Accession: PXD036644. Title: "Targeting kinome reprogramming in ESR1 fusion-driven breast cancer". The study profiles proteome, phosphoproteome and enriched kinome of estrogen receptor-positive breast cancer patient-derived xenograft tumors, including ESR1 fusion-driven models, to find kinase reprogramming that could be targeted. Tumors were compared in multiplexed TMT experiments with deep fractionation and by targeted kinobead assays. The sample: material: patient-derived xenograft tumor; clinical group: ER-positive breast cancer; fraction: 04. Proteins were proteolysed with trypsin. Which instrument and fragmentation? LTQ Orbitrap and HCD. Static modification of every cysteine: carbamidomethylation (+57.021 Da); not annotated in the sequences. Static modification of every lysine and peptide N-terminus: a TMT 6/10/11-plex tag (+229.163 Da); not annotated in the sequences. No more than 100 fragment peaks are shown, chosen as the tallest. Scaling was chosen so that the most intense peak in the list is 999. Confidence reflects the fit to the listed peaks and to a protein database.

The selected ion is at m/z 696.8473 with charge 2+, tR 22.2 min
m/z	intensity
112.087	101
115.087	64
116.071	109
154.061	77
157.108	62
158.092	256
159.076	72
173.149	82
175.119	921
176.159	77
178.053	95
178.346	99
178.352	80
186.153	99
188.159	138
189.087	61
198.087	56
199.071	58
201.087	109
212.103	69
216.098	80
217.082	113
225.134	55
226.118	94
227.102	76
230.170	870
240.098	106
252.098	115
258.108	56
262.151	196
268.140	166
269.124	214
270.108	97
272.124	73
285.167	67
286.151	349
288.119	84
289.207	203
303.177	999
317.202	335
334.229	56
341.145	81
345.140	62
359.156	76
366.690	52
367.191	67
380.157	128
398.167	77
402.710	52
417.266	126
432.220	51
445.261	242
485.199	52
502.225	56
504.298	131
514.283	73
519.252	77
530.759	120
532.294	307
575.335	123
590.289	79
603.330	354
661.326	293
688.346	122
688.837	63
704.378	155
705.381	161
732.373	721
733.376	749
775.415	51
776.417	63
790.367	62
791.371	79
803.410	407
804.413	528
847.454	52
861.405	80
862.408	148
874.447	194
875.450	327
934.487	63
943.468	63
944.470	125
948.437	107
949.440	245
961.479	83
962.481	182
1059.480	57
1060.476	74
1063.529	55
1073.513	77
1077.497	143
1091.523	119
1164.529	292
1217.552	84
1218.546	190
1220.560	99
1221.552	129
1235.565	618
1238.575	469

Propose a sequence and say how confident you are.
SQSAEAASEQR
Confidence in the match: 99%

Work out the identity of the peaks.
y1 +R 175.119; y2 +Q 303.177; y3 +E 432.220; y4 +S 519.252; y5 +A 590.289; y6 +A 661.326; y7 +E 790.367; y8 +A 861.405; y9 +S 948.437; b1 +S 317.202; b2 +Q 445.261; b3 +S 532.294; b4 +A 603.330; b5 +E 732.373; b6 +A 803.410; b7 +A 874.447; b8 +S 961.479; y1-H2O 157.108; y1-NH3 158.092; y2-H2O 285.167; y2-NH3 286.151; y4-NH3 502.225; y10-NH3 1059.480; b3-H2O 514.283; b8-H2O 943.468; a1 289.207; a2 417.266; a3 504.298; a4 575.335; a5 704.378; a6 775.415; SA internal 159.076; SE-CO internal 189.087; QS-H2O internal 198.087; SE-H2O internal 199.071; AE internal 201.087; QS internal 216.098; SE internal 217.082; EQ-H2O internal 240.098; EQ internal 258.108; SAE-H2O internal 270.108; AEA internal 272.124; SAE internal 288.119; SEQ internal 345.140; SAEA internal 359.156; immonium R-NH3 112.087; whole tag 230.170; y10-NH3+i 1060.476

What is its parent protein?
WASH complex subunit 2 (Washc2, Q6PGL7, Mus musculus), residues 1305 to 1315.

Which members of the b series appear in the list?
b1, b2, b3, b4, b5, b6, b7 and b8.

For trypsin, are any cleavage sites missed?
Zero.

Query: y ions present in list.
y1, y2, y3, y4, y5, y6, y7, y8 and y9.